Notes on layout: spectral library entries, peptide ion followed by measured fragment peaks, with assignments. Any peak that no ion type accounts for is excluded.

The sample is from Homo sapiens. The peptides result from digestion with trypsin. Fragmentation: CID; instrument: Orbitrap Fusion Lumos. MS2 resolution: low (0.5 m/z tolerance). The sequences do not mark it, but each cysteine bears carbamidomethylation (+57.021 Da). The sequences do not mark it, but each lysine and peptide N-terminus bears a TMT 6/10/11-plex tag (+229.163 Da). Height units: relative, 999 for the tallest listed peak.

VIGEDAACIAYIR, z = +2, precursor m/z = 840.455
    301.3  131 a1
    329.3  299 b1
    442.4  195 b2
    499.4  96 b3
    522.4  74 y4
    628.4  237 b4
    635.5  50 y5
    743.5  790 b5
    814.5  130 b6
    831.7  257 prec-H2O^2+
    866.5  103 y7
    885.6  160 b7
    937.6  999 y8
    938.5  73 y8 iso1
    1045.6  149 b8
    1052.7  265 y9
    1158.7  127 b9
    1181.7  139 y10
    1229.7  210 b10
    1238.7  723 y11
    1239.7  61 y11 iso1
    1351.8  849 y12
    1352.6  67 y12 iso1
    1392.8  151 b11
    1505.9  141 b12
Posterior probability: 0.99